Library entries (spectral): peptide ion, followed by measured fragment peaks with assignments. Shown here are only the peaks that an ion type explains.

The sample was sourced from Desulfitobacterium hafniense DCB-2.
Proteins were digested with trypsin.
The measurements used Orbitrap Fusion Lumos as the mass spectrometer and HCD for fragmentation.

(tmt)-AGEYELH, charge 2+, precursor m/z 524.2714
102.055	50	imm. E
110.072	447	imm. H
136.076	105	imm. Y
156.077	999	y1
230.171	178	tag ion
251.151	50	y2-H2O
269.162	107	y2
273.214	42	a1
293.115	18	internal-EY
301.209	69	b1
330.235	14	a2
358.231	68	b2
380.195	14	y3-H2O
459.279	130	a3
487.274	526	b3
622.343	184	a4
650.338	404	b4
751.385	390	a5
779.380	720	b5
864.470	79	a6
892.464	70	b6
Est. probability: 98%